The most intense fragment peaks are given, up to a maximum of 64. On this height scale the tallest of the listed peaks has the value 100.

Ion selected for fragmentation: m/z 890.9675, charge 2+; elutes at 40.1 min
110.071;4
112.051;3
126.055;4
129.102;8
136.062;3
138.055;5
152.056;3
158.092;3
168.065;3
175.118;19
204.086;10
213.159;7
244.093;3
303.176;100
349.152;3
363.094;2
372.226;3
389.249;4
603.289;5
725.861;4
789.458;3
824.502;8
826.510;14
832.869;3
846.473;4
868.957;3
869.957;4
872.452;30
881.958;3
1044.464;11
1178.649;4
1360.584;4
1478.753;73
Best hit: LVTPGIRPAGSEQGDQR
Confidence: 90%
Modifications: none | Chemical formula: C74H125N25O26 | Calculated monoisotopic mass: 1779.9228 Da | Share of listed intensity explained: 62% | Backbone bonds with an ion: 5 of 16 | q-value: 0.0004 | Protein match: Orotidine 5'-phosphate decarboxylase (pyrF, Q9KQT7) | Location: 175-191 | Neutral mass: 1779.920 Da | Residues the ladder does not order: L1-V2, T3-R7, P8-E12, Q13-D15
Ions assigned: 158.092 [y1-NH3+], 175.118 [y1+], 213.159 [b2+], 244.093 [int DQ], 303.176 [y2+], 881.958 [parent-H2O++], 1044.464 [y10+], 1178.649 [b12+], 1478.753 [b15+]

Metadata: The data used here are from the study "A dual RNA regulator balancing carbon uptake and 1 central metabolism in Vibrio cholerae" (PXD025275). The sample was taken from Vibrio cholerae O1 biovar El Tor str. N16961. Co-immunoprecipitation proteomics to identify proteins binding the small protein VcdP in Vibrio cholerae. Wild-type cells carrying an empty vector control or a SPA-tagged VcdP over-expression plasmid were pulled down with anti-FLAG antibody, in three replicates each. Conditions of this sample: material: cell lysate immunoprecipitate; genotype: wild type with SPA-tagged vcdP over-expression plasmid; treatment: anti-FLAG pull-down; medium: LB; time: mid-log phase. Cleaved with trypsin. How were the spectra acquired? On Q Exactive Plus, using HCD.